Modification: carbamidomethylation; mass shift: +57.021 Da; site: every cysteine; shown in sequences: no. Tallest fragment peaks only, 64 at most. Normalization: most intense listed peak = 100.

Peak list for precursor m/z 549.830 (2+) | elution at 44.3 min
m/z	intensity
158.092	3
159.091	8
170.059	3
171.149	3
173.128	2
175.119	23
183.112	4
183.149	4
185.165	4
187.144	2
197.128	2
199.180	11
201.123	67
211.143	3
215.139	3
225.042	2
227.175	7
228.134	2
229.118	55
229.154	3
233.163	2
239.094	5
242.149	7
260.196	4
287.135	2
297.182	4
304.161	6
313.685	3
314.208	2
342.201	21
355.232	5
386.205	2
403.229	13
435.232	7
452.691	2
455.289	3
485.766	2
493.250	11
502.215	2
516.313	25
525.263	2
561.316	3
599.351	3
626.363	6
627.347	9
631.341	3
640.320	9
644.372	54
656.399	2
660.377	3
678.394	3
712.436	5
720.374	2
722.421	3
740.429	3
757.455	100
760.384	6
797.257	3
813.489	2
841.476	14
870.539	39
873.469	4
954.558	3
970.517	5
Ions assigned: 175.119 (y1 +R); 304.161 (y2 +E); 403.229 (y3 +V); 516.313 (y4 +L); 644.372 (y5 +Q); 757.455 (y6 +L); 870.539 (y7 +I); 229.118 (b2 +DL); 342.201 (b3 +I); 455.289 (b4 +L); 158.092 (y1-NH3); 287.135 (y2-NH3); 386.205 (y3-NH3); 626.363 (y5-H2O); 627.347 (y5-NH3); 313.685 (y5-H2O²⁺); 740.429 (y6-NH3); 201.123 (a2); 314.208 (a3); 199.180 (int LI-CO); 227.175 (int LI); 242.149 (int LQ); 355.232 (int ILQ)
Interpretation: DLILQLVER [very high]
PTMs: none
Formula: C49H87N13O15
Calculated mass: 1097.6445 Da
Share of listed intensity explained: 74%
Bonds covered: 7 of 8
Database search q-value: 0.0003
Neutral mass: 1097.645 Da

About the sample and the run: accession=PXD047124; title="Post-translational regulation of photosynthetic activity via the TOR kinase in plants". The material is from Nicotiana benthamiana. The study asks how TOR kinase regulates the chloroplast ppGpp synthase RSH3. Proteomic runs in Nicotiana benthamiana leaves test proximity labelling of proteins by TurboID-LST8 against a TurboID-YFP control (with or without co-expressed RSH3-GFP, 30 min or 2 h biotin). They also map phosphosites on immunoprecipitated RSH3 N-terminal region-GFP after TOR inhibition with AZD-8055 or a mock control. Sample conditions: material: leaf; treatment: biotin labelling; time: 2 h; extract: streptavidin enrichment of biotinylated proteins. Proteolysis was carried out with trypsin. Instrument: Q Exactive, HCD.